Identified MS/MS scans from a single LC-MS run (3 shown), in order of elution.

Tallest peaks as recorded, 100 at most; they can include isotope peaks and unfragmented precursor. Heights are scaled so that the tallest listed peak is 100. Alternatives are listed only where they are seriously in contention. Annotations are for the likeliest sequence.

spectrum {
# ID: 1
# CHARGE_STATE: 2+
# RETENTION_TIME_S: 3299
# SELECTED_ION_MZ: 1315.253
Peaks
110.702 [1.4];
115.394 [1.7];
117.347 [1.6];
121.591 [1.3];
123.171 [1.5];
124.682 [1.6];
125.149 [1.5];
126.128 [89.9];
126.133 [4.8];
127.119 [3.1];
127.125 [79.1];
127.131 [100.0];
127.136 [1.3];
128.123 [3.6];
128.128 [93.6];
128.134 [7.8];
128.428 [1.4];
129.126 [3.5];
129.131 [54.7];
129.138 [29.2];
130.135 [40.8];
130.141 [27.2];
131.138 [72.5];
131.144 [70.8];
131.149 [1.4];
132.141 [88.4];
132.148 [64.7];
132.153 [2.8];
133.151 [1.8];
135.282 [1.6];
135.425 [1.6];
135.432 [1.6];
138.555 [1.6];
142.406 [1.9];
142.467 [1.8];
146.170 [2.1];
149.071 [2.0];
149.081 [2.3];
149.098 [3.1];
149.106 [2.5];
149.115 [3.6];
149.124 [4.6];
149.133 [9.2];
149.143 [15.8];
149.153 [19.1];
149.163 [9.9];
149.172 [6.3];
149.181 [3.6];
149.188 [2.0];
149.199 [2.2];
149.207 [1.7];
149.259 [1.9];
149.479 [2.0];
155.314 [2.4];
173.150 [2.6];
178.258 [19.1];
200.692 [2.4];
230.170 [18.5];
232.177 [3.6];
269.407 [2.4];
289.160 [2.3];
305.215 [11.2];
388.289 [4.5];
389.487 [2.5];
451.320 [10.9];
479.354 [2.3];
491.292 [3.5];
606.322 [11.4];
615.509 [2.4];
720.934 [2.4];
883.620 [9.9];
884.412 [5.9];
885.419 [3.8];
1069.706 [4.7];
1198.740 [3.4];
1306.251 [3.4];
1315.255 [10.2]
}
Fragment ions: 451.32 [y1] | 883.62 [y2] | 1069.71 [y3] | 1198.74 [y4] | 491.29 [b1] | 606.32 [b2] | 884.41 [b4] | 1306.25 [precursor-NH3^2] | 305.22 [tag ion] | 126.13 [reporter] | 126.13 [reporter] | 127.12 [reporter] | 127.13 [reporter] | 127.13 [reporter] | 127.14 [reporter] | 128.12 [reporter] | 128.13 [reporter] | 128.13 [reporter] | 129.13 [reporter] | 129.13 [reporter] | 129.14 [reporter] | 130.14 [reporter] | 130.14 [reporter] | 131.14 [reporter] | 131.14 [reporter] | 131.15 [reporter] | 132.14 [reporter] | 132.15 [reporter] | 132.15 [reporter] | 133.15 [reporter] | 885.42 [b4 iso1]
Rank 1: [TMTpro]-WDYDK[TMTpro]NEWK[TMTpro]K[TMTpro] with an M+1 precursor (95%)
Protein match: Cytochrome c oxidase subunit 4 isoform 1, mitochondrial (Cox4i1, P19783)
Measured neutral mass: 2628.491 Da (M+1 peak)
Residues the ladder does not order: Y3-D4, K5-N6

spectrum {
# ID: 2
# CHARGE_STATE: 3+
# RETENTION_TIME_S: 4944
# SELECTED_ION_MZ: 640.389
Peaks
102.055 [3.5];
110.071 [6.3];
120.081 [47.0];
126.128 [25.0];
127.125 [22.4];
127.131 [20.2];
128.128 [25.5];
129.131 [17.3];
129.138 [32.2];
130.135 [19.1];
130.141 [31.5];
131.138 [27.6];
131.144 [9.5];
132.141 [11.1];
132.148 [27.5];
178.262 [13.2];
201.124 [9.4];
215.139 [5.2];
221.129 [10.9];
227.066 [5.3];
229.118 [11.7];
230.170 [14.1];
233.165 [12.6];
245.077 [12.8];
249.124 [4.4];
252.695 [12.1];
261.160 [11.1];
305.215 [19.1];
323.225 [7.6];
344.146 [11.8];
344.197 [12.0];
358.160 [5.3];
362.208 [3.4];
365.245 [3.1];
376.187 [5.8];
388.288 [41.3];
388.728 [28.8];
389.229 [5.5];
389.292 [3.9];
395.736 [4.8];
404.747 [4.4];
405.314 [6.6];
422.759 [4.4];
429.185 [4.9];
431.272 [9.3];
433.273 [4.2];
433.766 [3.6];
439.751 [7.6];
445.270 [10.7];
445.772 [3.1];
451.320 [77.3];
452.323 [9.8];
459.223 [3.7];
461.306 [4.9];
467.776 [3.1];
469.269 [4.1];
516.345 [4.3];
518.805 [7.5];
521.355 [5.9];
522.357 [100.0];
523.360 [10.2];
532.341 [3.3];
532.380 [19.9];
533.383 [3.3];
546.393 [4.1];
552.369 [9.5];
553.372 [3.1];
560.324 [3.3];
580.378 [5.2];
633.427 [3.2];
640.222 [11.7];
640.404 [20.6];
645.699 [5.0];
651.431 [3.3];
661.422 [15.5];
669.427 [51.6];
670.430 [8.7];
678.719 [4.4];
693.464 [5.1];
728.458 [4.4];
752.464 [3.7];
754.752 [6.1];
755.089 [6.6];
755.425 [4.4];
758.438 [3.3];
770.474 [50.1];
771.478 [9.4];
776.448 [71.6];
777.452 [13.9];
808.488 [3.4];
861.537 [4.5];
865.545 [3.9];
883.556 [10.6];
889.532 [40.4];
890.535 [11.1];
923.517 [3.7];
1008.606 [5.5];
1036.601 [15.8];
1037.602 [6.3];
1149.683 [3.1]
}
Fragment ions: 451.32 [y1] | 522.36 [y2] | 669.43 [y3] | 770.47 [y4] | 883.56 [y5] | 532.38 [b2] | 661.42 [b3] | 776.45 [b4] | 388.73 [b4^2] | 889.53 [b5] | 445.27 [b5^2] | 1036.60 [b6] | 518.81 [b6^2] | 1149.68 [b7] | 752.46 [y4-H2O] | 865.55 [y5-H2O] | 433.27 [y5-H2O^2] | 433.77 [y5-NH3^2] | 758.44 [b4-H2O] | 405.31 [a1] | 633.43 [a3] | 861.54 [a5] | 1008.61 [a6] | 201.12 [internal-VE-CO] | 215.14 [internal-LT] | 221.13 [internal-TF-CO] | 227.07 [internal-ED-H2O] | 229.12 [internal-VE] | 233.17 [internal-LF-CO] | 245.08 [internal-ED] | 249.12 [internal-TF] | 261.16 [internal-LF] | 344.15 [internal-VED] | 344.20 [internal-FLT-H2O] | 358.16 [internal-EDL] | 362.21 [internal-FLT] | 376.19 [internal-DLF] | 102.06 [immonium E] | 120.08 [immonium F] | 305.22 [tag ion] | 126.13 [reporter] | 127.13 [reporter] | 127.13 [reporter] | 128.13 [reporter] | 129.13 [reporter] | 129.14 [reporter] | 130.14 [reporter] | 130.14 [reporter] | 131.14 [reporter] | 131.14 [reporter] | 132.14 [reporter] | 132.15 [reporter] | 389.23 [b4^2 iso1] | 445.77 [b5^2 iso1] | 452.32 [y1 iso1] | 523.36 [y2 iso1] | 533.38 [b2 iso1] | 670.43 [y3 iso1] | 771.48 [y4 iso1] | 777.45 [b4 iso1] | 890.54 [b5 iso1] | 1037.60 [b6 iso1]
Rank 1: K[TMTpro]VEDLFLTFAK[TMTpro] (95%)
Protein match: Spectrin alpha chain, non-erythrocytic 1 (Sptan1, P16546)
Measured neutral mass: 1918.145 Da
Residues the ladder does not order: K1-V2

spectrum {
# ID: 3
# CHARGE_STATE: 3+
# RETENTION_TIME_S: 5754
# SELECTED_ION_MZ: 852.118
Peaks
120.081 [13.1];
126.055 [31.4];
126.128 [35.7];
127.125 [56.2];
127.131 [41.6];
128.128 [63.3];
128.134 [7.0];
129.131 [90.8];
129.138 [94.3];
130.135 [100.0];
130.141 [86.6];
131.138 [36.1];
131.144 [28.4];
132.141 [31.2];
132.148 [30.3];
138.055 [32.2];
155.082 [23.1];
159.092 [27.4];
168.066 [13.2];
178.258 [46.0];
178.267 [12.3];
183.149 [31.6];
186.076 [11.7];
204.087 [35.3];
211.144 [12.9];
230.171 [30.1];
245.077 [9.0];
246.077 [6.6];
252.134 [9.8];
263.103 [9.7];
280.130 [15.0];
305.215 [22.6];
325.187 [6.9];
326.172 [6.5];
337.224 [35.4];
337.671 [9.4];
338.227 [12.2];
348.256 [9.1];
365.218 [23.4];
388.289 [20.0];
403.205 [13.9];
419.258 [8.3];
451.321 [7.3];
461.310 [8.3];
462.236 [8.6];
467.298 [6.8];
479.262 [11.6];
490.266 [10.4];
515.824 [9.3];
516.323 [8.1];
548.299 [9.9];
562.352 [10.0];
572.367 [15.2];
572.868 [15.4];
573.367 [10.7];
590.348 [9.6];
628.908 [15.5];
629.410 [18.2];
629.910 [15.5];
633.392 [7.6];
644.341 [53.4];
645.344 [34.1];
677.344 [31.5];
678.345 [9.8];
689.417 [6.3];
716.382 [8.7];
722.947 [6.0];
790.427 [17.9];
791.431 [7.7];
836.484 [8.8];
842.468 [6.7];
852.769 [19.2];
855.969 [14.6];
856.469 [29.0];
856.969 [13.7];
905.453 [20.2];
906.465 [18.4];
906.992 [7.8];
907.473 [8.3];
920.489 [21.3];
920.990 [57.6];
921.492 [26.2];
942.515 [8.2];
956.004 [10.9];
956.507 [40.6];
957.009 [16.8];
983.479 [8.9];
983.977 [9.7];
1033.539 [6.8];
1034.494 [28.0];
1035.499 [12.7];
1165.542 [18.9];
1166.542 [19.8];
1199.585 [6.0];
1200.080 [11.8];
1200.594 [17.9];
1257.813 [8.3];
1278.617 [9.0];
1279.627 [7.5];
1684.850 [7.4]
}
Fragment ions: 280.13 [y2] | 490.27 [y4] | 644.34 [y6] | 419.26 [b1] | 548.30 [b2] | 677.34 [b3] | 790.43 [b4] | 905.45 [b5] | 1034.49 [b6] | 1165.54 [b7] | 1278.62 [b8] | 855.97 [b9^2] | 920.49 [b10^2] | 956.00 [b11^2] | 263.10 [y2-NH3] | 252.13 [internal-PGP] | 325.19 [internal-PIN] | 365.22 [internal-PGPI] | 479.26 [internal-PGPIN] | 633.39 [internal-K[TMTpro]EA] | 120.08 [immonium F] | 305.22 [tag ion] | 126.13 [reporter] | 127.13 [reporter] | 127.13 [reporter] | 128.13 [reporter] | 128.13 [reporter] | 129.13 [reporter] | 129.14 [reporter] | 130.14 [reporter] | 130.14 [reporter] | 131.14 [reporter] | 131.14 [reporter] | 132.14 [reporter] | 132.15 [reporter] | 645.34 [y6 iso1] | 678.35 [b3 iso1] | 791.43 [b4 iso1] | 856.47 [b9^2 iso1] | 856.97 [b9^2 iso2] | 1035.50 [b6 iso1] | 1166.54 [b7 iso1] | 1279.63 [b8 iso1]
Rank 1: [TMTpro]-NEEIDEMIK[TMTpro]EAPGPINF (99%)
Protein match: Myosin regulatory light chain 2, ventricular/cardiac muscle isoform (Myl2, P51667)
Measured neutral mass: 2553.332 Da
Residues the ladder does not order: P12-G13, P14-I15, N16-F17

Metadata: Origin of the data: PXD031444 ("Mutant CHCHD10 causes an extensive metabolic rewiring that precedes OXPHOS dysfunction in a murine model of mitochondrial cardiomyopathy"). Material from Mus musculus was analysed. Sample details: material: heart. Proteins were digested with trypsin. The measurements used Orbitrap Fusion Lumos as the mass spectrometer and HCD for fragmentation.